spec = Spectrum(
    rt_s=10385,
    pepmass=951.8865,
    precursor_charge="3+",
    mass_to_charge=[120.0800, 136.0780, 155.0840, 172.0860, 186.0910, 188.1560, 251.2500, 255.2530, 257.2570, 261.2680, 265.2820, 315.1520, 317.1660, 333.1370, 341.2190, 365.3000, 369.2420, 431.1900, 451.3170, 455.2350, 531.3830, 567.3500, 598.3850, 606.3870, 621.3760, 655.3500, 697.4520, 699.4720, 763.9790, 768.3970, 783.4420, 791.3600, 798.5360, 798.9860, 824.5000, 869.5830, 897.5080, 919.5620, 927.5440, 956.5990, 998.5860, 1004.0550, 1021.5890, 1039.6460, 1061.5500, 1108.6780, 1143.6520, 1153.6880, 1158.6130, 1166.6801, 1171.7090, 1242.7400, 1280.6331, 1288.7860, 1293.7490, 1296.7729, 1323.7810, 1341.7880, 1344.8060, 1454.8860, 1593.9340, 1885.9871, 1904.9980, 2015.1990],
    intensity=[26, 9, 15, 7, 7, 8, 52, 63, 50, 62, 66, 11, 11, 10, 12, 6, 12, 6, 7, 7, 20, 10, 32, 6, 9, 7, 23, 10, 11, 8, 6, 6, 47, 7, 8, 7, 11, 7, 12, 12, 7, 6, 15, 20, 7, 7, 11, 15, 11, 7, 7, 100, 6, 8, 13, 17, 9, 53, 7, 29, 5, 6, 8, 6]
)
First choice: (+304.21)-IIPAVASTNAVIAAVC(+57.02)ATEVFK(+304.21) (very strong, 99%)
Mods: a TMTpro tag on the N-terminus, carbamidomethylation on C16 and a TMTpro tag on K22
Chemical formula: C117[13C]14H219N27[15N]4O36S
Calculated monoisotopic mass: 2852.6331 Da
Matched intensity: 41%
Cleavages seen: 15 of 21
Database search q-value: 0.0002
From protein: NEDD8-activating enzyme E1 catalytic subunit (Uba3, A0A8C2MVW7)
Organism: Cricetulus griseus
Fragment matches: 120.0800 = imm F, 451.3170 = y1, 531.3830 = b2, 598.3850 = y2, 697.4520 = y3, 699.4720 = b4, 798.5360 = b5, 869.5830 = b6, 927.5440 = y5, 956.5990 = b7, 998.5860 = y6, 1039.6460 = b8-H2O, 1153.6880 = b9-H2O, 1158.6130 = y7, 1171.7090 = b9, 1242.7400 = b10, 1323.7810 = b11-H2O, 1341.7880 = b11, 1454.8860 = b12

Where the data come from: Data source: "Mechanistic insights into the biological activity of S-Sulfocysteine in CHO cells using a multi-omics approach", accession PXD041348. Sample origin: Cricetulus griseus. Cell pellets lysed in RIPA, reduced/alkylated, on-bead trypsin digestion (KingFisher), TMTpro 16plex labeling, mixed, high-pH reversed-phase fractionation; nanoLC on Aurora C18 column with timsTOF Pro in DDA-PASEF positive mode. Experimental condition: run type: fraction series; strain: CHO-K1 GS; material: cells; extract: tryptic peptides, high pH reversed-phase fraction; fraction: fraction 4. Digestion protease: trypsin. Instrument = timsTOF Pro.